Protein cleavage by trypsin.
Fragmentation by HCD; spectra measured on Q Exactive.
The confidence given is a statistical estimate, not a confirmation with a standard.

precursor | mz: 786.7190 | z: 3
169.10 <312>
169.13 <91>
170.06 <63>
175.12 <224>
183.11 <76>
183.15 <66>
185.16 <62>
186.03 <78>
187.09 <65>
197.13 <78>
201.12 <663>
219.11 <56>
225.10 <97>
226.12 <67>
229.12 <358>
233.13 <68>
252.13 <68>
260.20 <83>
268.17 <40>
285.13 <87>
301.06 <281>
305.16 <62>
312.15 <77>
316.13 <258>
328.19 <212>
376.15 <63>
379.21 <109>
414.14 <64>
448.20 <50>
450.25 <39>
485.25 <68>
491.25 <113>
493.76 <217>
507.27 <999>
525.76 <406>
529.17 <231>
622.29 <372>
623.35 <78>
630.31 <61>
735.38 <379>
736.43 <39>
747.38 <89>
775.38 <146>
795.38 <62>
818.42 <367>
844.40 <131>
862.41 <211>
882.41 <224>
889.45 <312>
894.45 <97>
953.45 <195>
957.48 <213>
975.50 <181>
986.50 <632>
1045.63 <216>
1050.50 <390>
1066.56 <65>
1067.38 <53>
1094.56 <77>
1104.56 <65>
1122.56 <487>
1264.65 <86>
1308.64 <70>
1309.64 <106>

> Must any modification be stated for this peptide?
Yes, specifically oxidation on M13.

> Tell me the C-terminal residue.
Arginine [R].

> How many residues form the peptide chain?
The peptide is 20 residues long.

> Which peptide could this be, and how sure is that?
DIVYFHSLFWPAM(+15.99)LDGAGFR
Estimated confidence: 99%

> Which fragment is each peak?
169.10 int PA | 175.12 y1 | 201.12 a2 | 225.10 int HS | 229.12 b2 | 285.13 int FH | 305.16 y2-NH3 | 316.13 int PAM(+15.99) | 328.19 b3 | 376.15 int M(+15.99)LD | 379.21 y3 | 448.20 int YFH | 450.25 y4 | 485.25 int FHSL | 491.25 b4 | 493.76 y10-CH4SO 2+ | 507.27 y5 | 525.76 y10 2+ | 622.29 y6 | 735.38 y7 | 747.38 a6 | 775.38 b6 | 818.42 y8-CH4SO | 844.40 b7-H2O | 862.41 b7 | 882.41 y8 | 889.45 y9-CH4SO | 953.45 y9 | 957.48 b8-H2O | 975.50 b8 | 986.50 y10-CH4SO | 1050.50 y10 | 1104.56 b9-H2O | 1122.56 b9 | 1308.64 b10 | 1309.64 b10 13C
Probably co-isolated: MKDDEWM(+15.99)DILDTNLTSIFR [z=3] - 623.35 y5 | 736.43 y6 | 1066.56 y9 | 1067.38 b8